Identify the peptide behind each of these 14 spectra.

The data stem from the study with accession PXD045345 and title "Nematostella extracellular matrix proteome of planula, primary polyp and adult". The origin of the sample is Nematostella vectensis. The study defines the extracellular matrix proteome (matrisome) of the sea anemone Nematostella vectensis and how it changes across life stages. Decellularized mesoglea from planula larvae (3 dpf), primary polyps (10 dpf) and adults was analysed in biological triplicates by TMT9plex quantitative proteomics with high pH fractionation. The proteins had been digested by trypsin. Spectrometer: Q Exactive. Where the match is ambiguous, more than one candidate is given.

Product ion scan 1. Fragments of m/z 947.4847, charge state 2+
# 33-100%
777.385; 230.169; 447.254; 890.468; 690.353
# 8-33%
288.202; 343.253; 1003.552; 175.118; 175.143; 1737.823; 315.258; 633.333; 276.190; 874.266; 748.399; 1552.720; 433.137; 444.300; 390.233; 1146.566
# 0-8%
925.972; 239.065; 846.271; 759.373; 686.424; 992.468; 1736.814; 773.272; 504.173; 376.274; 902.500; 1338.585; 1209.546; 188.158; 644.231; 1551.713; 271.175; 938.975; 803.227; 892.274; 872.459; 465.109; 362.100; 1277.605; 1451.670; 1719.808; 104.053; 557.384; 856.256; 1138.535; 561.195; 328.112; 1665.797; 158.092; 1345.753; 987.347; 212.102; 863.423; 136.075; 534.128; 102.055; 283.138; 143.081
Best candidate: (tmt)-ITLETDEDMVTEIR [0.99]
Modified residues: a TMT 6/10/11-plex tag on the N-terminus
Calculated monoisotopic mass: 1892.9604 Da
Protein: Splicing factor 3B subunit 3 (NEMVEDRAFT_v1g238290, A7RHF3)
Residues: 313-326
Identified fragments: 102.055 (immonium E), 104.053 (immonium M), 158.092 (y1-NH3), 175.118 (y1), 230.169 (tag ion), 271.175 (y2-NH3), 288.202 (y2), 315.258 (a1), 343.253 (b1), 444.300 (b2), 557.384 (b3), 686.424 (b4), 748.399 (y6), 863.423 (y7), 902.500 (b6), 938.975 (prec-NH3²⁺), 992.468 (y8), 1146.566 (b8), 1277.605 (b9), 1551.713 (y13)

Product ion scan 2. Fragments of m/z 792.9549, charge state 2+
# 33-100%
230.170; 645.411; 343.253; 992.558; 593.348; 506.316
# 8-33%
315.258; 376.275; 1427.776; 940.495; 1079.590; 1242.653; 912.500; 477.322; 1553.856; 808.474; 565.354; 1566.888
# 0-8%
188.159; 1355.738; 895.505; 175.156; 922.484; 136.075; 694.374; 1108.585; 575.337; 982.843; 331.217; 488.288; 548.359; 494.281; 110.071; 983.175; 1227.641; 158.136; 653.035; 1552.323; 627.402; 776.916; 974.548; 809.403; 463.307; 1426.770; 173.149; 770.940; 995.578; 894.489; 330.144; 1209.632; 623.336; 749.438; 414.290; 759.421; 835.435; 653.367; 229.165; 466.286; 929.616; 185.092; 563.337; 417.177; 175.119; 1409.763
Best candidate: (tmt)-LYSPSYPATK(tmt) [0.99]
Modified residues: a TMT 6/10/11-plex tag on the N-terminus and a TMT 6/10/11-plex tag on K10
Calculated monoisotopic mass: 1583.8965 Da
Protein: Uncharacterized protein (NEMVEDRAFT_v1g198667, A7RL30)
Residues: 3747-3756
Identified fragments: 136.075 (immonium Y), 185.092 (int(SP)), 230.170 (tag ion), 315.258 (a1), 343.253 (b1), 376.275 (y1), 477.322 (y2), 506.316 (b2), 548.359 (y3), 565.354 (a3), 575.337 (b3-H2O), 593.348 (b3), 627.402 (y4-H2O), 645.411 (y4), 759.421 (b5-H2O), 808.474 (y5), 895.505 (y6), 912.500 (a6), 922.484 (b6-H2O), 940.495 (b6), 974.548 (y7-H2O), 992.558 (y7), 1079.590 (y8), 1108.585 (b8), 1209.632 (b9), 1242.653 (y9)

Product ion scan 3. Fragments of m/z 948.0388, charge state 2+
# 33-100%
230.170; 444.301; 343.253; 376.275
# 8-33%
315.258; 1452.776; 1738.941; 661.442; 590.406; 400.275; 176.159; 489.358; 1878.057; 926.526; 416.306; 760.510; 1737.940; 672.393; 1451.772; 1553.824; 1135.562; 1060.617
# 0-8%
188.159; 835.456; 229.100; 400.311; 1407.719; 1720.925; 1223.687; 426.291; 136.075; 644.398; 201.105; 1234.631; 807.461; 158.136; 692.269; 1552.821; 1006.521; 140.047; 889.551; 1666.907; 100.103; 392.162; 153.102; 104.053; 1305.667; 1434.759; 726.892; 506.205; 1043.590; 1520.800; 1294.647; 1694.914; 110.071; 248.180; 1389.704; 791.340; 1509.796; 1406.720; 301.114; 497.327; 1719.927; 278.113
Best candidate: (tmt)-LTPMYNGEVATLK(tmt) [0.99]
Modified residues: a TMT 6/10/11-plex tag on the N-terminus and a TMT 6/10/11-plex tag on K13
Calculated monoisotopic mass: 1894.0640 Da
Protein: Ig-like domain-containing protein (NEMVEDRAFT_v1g60863, A7RGL5)
Residues: 225-237
Identified fragments: 104.053 (immonium M), 136.075 (immonium Y), 201.105 (int(PM-CO)), 229.100 (int(PM)), 230.170 (tag ion), 278.113 (int(YN)), 301.114 (int(NGE)), 315.258 (a1), 343.253 (b1), 376.275 (y1), 392.162 (int(PMY)), 416.306 (a2), 426.291 (b2-H2O), 444.301 (b2), 489.358 (y2), 506.205 (int(PMYN)), 590.406 (y3), 644.398 (a4), 661.442 (y4), 672.393 (b4), 692.269 (int(PMYNGE)), 760.510 (y5), 807.461 (a5), 835.456 (b5), 889.551 (y6), 1006.521 (b7), 1043.590 (y8-NH3), 1060.617 (y8), 1135.562 (b8), 1223.687 (y9), 1234.631 (b9), 1305.667 (b10), 1406.720 (b11), 1451.772 (y11), 1552.821 (y12)

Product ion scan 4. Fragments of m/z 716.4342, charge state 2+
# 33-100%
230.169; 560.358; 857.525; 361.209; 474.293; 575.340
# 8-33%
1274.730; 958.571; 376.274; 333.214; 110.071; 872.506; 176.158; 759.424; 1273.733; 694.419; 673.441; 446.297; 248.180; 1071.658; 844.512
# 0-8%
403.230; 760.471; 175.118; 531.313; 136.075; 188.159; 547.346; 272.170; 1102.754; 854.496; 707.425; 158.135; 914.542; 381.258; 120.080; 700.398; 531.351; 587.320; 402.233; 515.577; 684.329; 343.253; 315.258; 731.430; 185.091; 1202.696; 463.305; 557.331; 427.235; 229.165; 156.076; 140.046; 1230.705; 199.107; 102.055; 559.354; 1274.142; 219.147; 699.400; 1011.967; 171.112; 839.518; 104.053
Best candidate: (tmt)-MITPSLPSK(tmt) [0.99]
Modified residues: a TMT 6/10/11-plex tag on the N-terminus and a TMT 6/10/11-plex tag on K9
Calculated monoisotopic mass: 1430.8573 Da
Protein: Kazal-like domain-containing protein (NEMVEDRAFT_v1g113718, A7SCV7)
Residues: 93-101
Identified fragments: 104.053 (immonium M), 171.112 (int(TP-CO)), 185.091 (int(PS)), 199.107 (int(TP)), 230.169 (tag ion), 333.214 (a1), 361.209 (b1), 376.274 (y1), 446.297 (a2), 463.305 (y2), 474.293 (b2), 547.346 (a3), 557.331 (b3-H2O), 560.358 (y3), 575.340 (b3), 673.441 (y4), 707.425 (prec-H2O²⁺), 731.430 (a5), 759.424 (b5), 760.471 (y5), 839.518 (y6-H2O), 844.512 (a6), 854.496 (b6-H2O), 857.525 (y6), 872.506 (b6), 958.571 (y7), 1071.658 (y8)

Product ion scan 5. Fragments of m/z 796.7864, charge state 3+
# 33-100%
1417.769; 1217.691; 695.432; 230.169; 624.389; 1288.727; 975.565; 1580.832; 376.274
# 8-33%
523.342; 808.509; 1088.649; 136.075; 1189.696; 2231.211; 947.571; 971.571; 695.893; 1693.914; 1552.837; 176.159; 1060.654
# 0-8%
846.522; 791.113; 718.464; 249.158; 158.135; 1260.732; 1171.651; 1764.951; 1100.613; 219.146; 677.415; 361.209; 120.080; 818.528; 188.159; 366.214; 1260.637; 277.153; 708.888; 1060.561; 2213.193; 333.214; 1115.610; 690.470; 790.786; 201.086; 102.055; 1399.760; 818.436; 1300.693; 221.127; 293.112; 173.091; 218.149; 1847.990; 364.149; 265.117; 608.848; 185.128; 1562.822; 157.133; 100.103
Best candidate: (tmt)-MK(tmt)QELEAEYLATFK(tmt) [0.99]
Modified residues: a TMT 6/10/11-plex tag on the N-terminus, a TMT 6/10/11-plex tag on K2 and a TMT 6/10/11-plex tag on K14
Calculated monoisotopic mass: 2387.3379 Da
Protein: Sorting nexin (NEMVEDRAFT_v1g161158, A7RP73)
Residues: 113-126
Identified fragments: 102.055 (immonium E), 120.080 (immonium F), 136.075 (immonium Y), 157.133 (int(LA-CO)), 173.091 (int(AT)), 185.128 (int(LA)), 201.086 (int(EA)), 230.169 (tag ion), 249.158 (int(YL-CO)), 265.117 (int(EY-CO)), 277.153 (int(YL)), 293.112 (int(EY)), 333.214 (a1), 361.209 (b1), 364.149 (int(AEY)), 376.274 (y1), 523.342 (y2), 624.389 (y3), 677.415 (y4-H2O), 690.470 (a2), 695.432 (y4), 718.464 (b2), 790.786 (prec-H2O³⁺), 791.113 (prec-NH3³⁺), 808.509 (y5), 818.528 (a3), 846.522 (b3), 947.571 (a4), 971.571 (y6), 975.565 (b4), 1060.654 (a5), 1088.649 (b5), 1100.613 (y7), 1171.651 (y8), 1189.696 (a6), 1217.691 (b6), 1260.732 (a7), 1288.727 (b7), 1300.693 (y9), 1399.760 (b8-H2O), 1417.769 (b8), 1552.837 (a9), 1562.822 (b9-H2O), 1580.832 (b9), 1693.914 (b10), 1764.951 (b11), 1847.990 (b12-H2O)

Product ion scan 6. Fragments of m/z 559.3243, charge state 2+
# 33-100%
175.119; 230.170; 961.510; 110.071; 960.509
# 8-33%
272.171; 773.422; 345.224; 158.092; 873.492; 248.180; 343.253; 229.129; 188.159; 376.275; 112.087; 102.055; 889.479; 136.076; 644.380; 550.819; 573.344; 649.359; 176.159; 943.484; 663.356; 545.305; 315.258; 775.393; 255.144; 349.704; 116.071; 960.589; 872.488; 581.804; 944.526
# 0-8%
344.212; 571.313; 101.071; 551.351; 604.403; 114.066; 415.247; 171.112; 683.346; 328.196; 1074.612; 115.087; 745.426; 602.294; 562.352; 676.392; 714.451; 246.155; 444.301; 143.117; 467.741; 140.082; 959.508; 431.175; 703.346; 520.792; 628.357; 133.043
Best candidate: (tmt)-LTEAEVAR [0.99]
Modified residues: a TMT 6/10/11-plex tag on the N-terminus
Calculated monoisotopic mass: 1116.6342 Da
Protein: Dystrophin (NEMVEDRAFT_v1g105253, A7S5C8)
Residues: 204-211
Identified fragments: 102.055 (immonium E), 112.087 (immonium R-NH3), 158.092 (y1-NH3), 175.119 (y1), 229.129 (y2-NH3), 230.170 (tag ion), 246.155 (y2), 315.258 (a1), 328.196 (y3-NH3), 343.253 (b1), 345.224 (y3), 431.175 (int(TEAE)), 444.301 (b2), 545.305 (y5), 573.344 (b3), 644.380 (b4), 745.426 (a5), 773.422 (b5), 775.393 (y7), 872.488 (b6)

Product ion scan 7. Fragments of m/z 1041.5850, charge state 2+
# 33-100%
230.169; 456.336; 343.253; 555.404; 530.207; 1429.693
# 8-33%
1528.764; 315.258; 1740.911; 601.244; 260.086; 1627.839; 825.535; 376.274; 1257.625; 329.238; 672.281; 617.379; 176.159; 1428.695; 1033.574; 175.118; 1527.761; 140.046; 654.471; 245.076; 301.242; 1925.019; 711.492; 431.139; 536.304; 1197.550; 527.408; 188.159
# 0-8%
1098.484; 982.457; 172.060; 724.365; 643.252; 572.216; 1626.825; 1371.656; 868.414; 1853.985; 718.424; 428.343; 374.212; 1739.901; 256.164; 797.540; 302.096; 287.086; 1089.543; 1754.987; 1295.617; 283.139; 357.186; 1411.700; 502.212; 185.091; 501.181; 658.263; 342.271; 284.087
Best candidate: (tmt)-ILVVGNPANTNC(cam)LIAQR [0.99]
Modified residues: a TMT 6/10/11-plex tag on the N-terminus and carbamidomethylation on C12
Calculated monoisotopic mass: 2081.1618 Da
Protein: Malate dehydrogenase, cytoplasmic (NEMVEDRAFT_v1g185681, A7S4V3)
Residues: 126-142
Identified fragments: 175.118 (y1), 230.169 (tag ion), 256.164 (int(VVG)), 283.139 (int(NPA)), 315.258 (a1), 343.253 (b1), 357.186 (y3-NH3), 374.212 (y3), 428.343 (a2), 456.336 (b2), 527.408 (a3), 555.404 (b3), 654.471 (b4), 711.492 (b5), 797.540 (a6), 825.535 (b6), 1089.543 (y9), 1257.625 (y11), 1428.695 (y13), 1527.761 (y14), 1626.825 (y15), 1739.901 (y16)

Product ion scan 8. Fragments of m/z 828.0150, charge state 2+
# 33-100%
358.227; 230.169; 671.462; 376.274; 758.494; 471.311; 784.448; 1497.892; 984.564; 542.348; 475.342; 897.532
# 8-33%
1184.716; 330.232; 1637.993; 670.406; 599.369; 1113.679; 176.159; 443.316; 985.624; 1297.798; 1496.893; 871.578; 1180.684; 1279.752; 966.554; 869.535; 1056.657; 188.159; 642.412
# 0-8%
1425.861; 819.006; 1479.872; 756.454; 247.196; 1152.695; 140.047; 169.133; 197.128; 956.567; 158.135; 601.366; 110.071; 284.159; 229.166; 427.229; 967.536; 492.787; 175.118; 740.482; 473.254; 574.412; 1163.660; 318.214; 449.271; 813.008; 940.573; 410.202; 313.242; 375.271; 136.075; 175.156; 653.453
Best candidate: (tmt)-QIAGANISPVVK(tmt) [0.99]
Modified residues: a TMT 6/10/11-plex tag on the N-terminus and a TMT 6/10/11-plex tag on K12
Calculated monoisotopic mass: 1654.0183 Da
Protein: C2 domain-containing protein (NEMVEDRAFT_v1g50027, A7SHC4)
Residues: 11-22
Identified fragments: 169.133 (int(PV-CO)), 197.128 (int(PV)), 230.169 (tag ion), 284.159 (int(SPV)), 330.232 (a1), 358.227 (b1), 376.274 (y1), 443.316 (a2), 471.311 (b2), 475.342 (y2), 542.348 (b3), 574.412 (y3), 599.369 (b4), 642.412 (a5), 653.453 (y4-H2O), 670.406 (b5), 671.462 (y4), 740.482 (y5-H2O), 756.454 (a6), 758.494 (y5), 784.448 (b6), 819.006 (prec-H2O²⁺), 869.535 (a7), 871.578 (y6), 897.532 (b7), 956.567 (a8), 966.554 (b8-H2O), 967.536 (b8-NH3), 984.564 (b8), 985.624 (y7), 1056.657 (y8), 1113.679 (y9), 1152.695 (a10), 1163.660 (b10-NH3), 1180.684 (b10), 1184.716 (y10), 1279.752 (b11), 1297.798 (y11)

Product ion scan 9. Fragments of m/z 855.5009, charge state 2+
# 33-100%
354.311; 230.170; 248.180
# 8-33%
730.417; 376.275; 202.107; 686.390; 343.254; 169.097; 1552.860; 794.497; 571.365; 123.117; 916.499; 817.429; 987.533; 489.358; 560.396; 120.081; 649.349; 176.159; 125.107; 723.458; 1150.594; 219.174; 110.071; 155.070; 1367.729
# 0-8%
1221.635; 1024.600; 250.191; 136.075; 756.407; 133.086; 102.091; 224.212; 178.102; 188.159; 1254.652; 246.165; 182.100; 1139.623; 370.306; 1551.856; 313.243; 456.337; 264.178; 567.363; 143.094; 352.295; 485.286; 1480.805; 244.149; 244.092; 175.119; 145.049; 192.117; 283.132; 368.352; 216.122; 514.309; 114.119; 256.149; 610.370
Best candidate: (tmt)-LIDDMVAYALK(tmt) [0.99]
Modified residues: a TMT 6/10/11-plex tag on the N-terminus and a TMT 6/10/11-plex tag on K11
Calculated monoisotopic mass: 1708.9839 Da
Protein: Isocitrate dehydrogenase [NADP] (NEMVEDRAFT_v1g205753, A7S2F7)
Residues: 232-242
Identified fragments: 136.075 (immonium Y), 230.170 (tag ion), 343.254 (b1), 376.275 (y1), 456.337 (b2), 489.358 (y2), 560.396 (y3), 571.365 (b3), 686.390 (b4), 723.458 (y4), 794.497 (y5), 817.429 (b5), 916.499 (b6), 987.533 (b7), 1024.600 (y7), 1139.623 (y8), 1150.594 (b8), 1221.635 (b9), 1254.652 (y9), 1367.729 (y10)

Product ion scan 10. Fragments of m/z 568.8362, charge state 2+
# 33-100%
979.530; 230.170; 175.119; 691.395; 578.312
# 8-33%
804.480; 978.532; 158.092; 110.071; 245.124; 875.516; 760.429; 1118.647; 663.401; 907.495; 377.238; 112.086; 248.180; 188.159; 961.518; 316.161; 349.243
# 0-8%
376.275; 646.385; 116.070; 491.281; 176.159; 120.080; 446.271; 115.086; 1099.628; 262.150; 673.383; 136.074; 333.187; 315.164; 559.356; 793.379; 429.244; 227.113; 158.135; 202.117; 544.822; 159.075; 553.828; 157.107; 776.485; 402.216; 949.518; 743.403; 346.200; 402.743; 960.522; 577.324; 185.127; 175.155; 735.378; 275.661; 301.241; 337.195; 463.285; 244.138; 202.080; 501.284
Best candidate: (tmt)-FNSILASR [0.99]
Modified residues: a TMT 6/10/11-plex tag on the N-terminus
Calculated monoisotopic mass: 1135.6552 Da
Protein: Annexin (NEMVEDRAFT_v1g134949, A7SW86)
Residues: 204-211
Identified fragments: 112.086 (immonium R-NH3), 120.080 (immonium F), 157.107 (y1-H2O), 158.092 (y1-NH3), 159.075 (int(AS)), 175.119 (y1), 185.127 (int(LA)), 202.080 (int(NS)), 230.170 (tag ion), 244.138 (y2-H2O), 245.124 (y2-NH3), 262.150 (y2), 315.164 (int(NSI)), 316.161 (y3-NH3), 333.187 (y3), 349.243 (a1), 377.238 (b1), 429.244 (y4-NH3), 446.271 (y4), 463.285 (a2), 491.281 (b2), 559.356 (y5), 578.312 (b3), 646.385 (y6), 663.401 (a4), 673.383 (b4-H2O), 691.395 (b4), 743.403 (y7-NH3), 760.429 (y7), 776.485 (a5), 804.480 (b5), 875.516 (b6)

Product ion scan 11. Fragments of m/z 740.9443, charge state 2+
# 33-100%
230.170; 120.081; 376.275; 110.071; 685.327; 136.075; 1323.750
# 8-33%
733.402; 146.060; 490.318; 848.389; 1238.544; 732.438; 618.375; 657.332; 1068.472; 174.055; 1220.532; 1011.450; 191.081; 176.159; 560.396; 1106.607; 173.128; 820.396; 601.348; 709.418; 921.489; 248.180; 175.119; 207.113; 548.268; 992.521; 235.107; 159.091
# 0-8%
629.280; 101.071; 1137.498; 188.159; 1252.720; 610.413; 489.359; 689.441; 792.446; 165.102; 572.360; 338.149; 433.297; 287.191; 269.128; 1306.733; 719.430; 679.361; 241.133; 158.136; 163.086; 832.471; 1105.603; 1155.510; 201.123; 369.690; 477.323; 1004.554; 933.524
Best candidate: (tmt)-GGTSFLEALK(tmt) [0.99]
Modified residues: a TMT 6/10/11-plex tag on the N-terminus and a TMT 6/10/11-plex tag on K10
Calculated monoisotopic mass: 1479.8703 Da
Protein: Uncharacterized protein (NEMVEDRAFT_v1g127051, A7SQ34)
Residues: 124-133
Identified fragments: 120.081 (immonium F), 230.170 (tag ion), 287.191 (b1), 376.275 (y1), 489.359 (y2), 560.396 (y3), 679.361 (b5), 689.441 (y4), 792.446 (b6), 921.489 (b7), 992.521 (b8), 1105.603 (b9)

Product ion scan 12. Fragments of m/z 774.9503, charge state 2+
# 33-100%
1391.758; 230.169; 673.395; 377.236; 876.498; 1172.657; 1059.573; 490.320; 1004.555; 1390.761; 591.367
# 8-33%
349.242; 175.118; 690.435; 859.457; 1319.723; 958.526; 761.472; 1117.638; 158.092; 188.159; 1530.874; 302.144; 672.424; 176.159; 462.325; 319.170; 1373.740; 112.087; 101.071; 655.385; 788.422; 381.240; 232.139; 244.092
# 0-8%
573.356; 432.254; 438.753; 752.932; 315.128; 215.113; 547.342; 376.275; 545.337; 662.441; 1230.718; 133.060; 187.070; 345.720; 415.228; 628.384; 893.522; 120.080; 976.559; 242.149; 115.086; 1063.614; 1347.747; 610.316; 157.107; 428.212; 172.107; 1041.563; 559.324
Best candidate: (tmt)-FLTVADQLLSGR [0.99]
Modified residues: a TMT 6/10/11-plex tag on the N-terminus
Calculated monoisotopic mass: 1547.8874 Da
Identified fragments: 101.071 (immonium Q), 112.087 (immonium R-NH3), 120.080 (immonium F), 157.107 (y1-H2O), 158.092 (y1-NH3), 175.118 (y1), 187.070 (int(AD)), 215.113 (y2-NH3), 230.169 (tag ion), 232.139 (y2), 242.149 (int(QL)), 244.092 (int(DQ)), 302.144 (y3-NH3), 315.128 (int(ADQ)), 319.170 (y3), 349.242 (a1), 377.236 (b1), 415.228 (y4-NH3), 428.212 (int(ADQL)), 432.254 (y4), 462.325 (a2), 490.320 (b2), 545.337 (y5), 573.356 (b3-H2O), 591.367 (b3), 655.385 (y6-H2O), 662.441 (a4), 672.424 (b4-H2O), 673.395 (y6), 690.435 (b4), 761.472 (b5), 788.422 (y7), 859.457 (y8), 876.498 (b6), 958.526 (y9), 976.559 (a7), 1004.555 (b7), 1041.563 (y10-H2O), 1059.573 (y10), 1117.638 (b8), 1172.657 (y11), 1230.718 (b9)

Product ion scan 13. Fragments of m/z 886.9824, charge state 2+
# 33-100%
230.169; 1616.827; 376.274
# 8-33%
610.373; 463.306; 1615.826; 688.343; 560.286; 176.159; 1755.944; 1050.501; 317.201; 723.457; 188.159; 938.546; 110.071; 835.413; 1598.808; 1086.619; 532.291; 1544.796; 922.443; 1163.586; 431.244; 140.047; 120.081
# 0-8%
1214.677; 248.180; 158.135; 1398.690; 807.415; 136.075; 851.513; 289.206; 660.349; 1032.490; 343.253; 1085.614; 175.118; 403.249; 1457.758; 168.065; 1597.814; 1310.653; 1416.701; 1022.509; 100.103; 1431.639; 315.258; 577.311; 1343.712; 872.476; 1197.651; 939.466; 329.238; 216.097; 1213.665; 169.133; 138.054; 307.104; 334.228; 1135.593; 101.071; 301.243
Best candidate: (tmt)-SNEQFSQIFSK(tmt) [0.99]
Modified residues: a TMT 6/10/11-plex tag on the N-terminus and a TMT 6/10/11-plex tag on K11
Calculated monoisotopic mass: 1771.9510 Da
Protein: Active breakpoint cluster region-related protein (NEMVEDRAFT_v1g239294, A7RM51)
Residues: 149-159
Identified fragments: 101.071 (immonium Q), 120.081 (immonium F), 216.097 (int(SQ)), 230.169 (tag ion), 289.206 (a1), 317.201 (b1), 376.274 (y1), 403.249 (a2), 431.244 (b2), 463.306 (y2), 532.291 (a3), 560.286 (b3), 610.373 (y3), 660.349 (a4), 688.343 (b4), 723.457 (y4), 807.415 (a5), 835.413 (b5), 851.513 (y5), 922.443 (b6), 938.546 (y6), 1022.509 (a7), 1032.490 (b7-H2O), 1050.501 (b7), 1085.614 (y7), 1135.593 (a8), 1163.586 (b8), 1213.665 (y8), 1310.653 (b9)

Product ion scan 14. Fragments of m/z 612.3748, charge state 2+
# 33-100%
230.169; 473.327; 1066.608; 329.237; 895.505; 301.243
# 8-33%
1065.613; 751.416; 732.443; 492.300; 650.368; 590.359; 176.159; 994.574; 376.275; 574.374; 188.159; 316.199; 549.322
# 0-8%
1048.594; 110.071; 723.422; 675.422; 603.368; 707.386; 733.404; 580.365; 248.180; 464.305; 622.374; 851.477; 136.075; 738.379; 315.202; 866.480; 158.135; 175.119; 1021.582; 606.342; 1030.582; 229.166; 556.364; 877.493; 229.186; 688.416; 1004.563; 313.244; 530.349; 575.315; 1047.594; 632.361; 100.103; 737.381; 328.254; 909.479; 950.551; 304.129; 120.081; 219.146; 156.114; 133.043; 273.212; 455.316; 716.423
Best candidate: (tmt)-VYGTTPK(tmt) [0.99]
Modified residues: a TMT 6/10/11-plex tag on the N-terminus and a TMT 6/10/11-plex tag on K7
Calculated monoisotopic mass: 1222.7327 Da
Protein: Gelsolin-like domain-containing protein (NEMVEDRAFT_v1g177729, A7RGU9)
Residues: 171-177
Identified fragments: 136.075 (immonium Y), 230.169 (tag ion), 301.243 (a1), 329.237 (b1), 376.275 (y1), 455.316 (y2-H2O), 464.305 (a2), 473.327 (y2), 492.300 (b2), 549.322 (b3), 556.364 (y3-H2O), 574.374 (y3), 603.368 (prec-H2O²⁺), 622.374 (a4), 632.361 (b4-H2O), 650.368 (b4), 675.422 (y4), 723.422 (a5), 732.443 (y5), 733.404 (b5-H2O), 751.416 (b5), 877.493 (y6-H2O), 895.505 (y6)